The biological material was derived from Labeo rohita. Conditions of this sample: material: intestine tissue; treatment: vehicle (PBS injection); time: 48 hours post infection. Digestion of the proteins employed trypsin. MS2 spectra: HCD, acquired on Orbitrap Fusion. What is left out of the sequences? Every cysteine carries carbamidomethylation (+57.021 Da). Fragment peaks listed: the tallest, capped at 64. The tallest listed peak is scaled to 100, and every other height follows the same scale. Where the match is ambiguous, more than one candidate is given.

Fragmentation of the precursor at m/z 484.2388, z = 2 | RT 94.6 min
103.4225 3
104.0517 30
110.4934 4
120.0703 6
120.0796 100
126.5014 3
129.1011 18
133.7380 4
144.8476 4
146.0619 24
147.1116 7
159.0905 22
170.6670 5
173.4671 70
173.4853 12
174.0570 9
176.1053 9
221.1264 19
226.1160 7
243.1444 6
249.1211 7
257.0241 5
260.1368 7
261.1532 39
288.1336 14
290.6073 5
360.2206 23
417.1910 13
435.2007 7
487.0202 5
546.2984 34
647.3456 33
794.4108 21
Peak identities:
- 147.1116: y1 +K
- 261.1532: y2 +N
- 360.2206: y3 +V
- 546.2984: y4 +W
- 647.3456: y5 +T
- 794.4108: y6 +F
- 174.0570: b1 +[Acetyl]-M
- 129.1011: y1-H2O
- 243.1444: y2-H2O
- 146.0619: a1
- 221.1264: internal FT-CO
- 249.1211: internal FT
- 260.1368: internal TW-CO
- 288.1336: internal TW
- 417.1910: internal FTW-H2O
- 435.2007: internal FTW
- 104.0517: Imm-M
- 120.0796: Imm-F
- 159.0905: Imm-W
Interpretation: [Acetyl]-MFTWVNK
Match probability: 99%
Intensity explained: 75%
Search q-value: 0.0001
Protein: EH domain-containing protein 4 (H4Q32_011129, A0ABQ8LUU4)
Position in protein: 1-7
Taxon: Labeo rohita
Stretches of unproven order: none